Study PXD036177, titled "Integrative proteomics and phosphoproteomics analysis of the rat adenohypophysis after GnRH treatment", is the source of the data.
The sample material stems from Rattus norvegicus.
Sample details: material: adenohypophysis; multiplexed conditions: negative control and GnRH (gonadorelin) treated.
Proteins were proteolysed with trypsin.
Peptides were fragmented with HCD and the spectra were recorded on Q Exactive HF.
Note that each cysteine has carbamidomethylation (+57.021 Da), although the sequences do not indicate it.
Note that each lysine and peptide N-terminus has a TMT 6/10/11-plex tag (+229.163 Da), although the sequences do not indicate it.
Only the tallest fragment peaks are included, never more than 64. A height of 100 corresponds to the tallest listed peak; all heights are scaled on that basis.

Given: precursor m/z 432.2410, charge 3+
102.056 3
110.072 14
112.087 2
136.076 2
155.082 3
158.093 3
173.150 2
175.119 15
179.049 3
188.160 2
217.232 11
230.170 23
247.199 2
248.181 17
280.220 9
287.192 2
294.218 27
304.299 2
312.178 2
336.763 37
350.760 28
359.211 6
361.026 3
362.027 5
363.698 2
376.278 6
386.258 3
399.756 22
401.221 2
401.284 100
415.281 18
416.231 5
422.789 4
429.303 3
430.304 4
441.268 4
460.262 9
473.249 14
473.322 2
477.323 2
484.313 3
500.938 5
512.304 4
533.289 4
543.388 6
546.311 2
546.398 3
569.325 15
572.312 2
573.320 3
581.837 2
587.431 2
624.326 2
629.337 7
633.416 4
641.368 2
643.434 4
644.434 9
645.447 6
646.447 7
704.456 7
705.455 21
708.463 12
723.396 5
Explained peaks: 112.087 -> immonium R-NH3; 158.093 -> y1-NH3; 175.119 -> y1; 230.170 -> tag ion; 287.192 -> b1; 363.698 -> y8++; 416.231 -> y4; 441.268 -> b3; 473.249 -> y5; 484.313 -> a4; 512.304 -> b4; 569.325 -> b5; 572.312 -> y6; 629.337 -> y7; 723.396 -> b7
Proposed peptide: GPGAGPGVGGPSR
Assignment confidence: highly likely, 90%
Modified residues: only the fixed ones
Calculated mass: 1293.6992 Da
Intensity explained: 19%
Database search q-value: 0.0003
Measured neutral mass: 1293.701 Da
Order taken from the database: P2-G3, G10-S12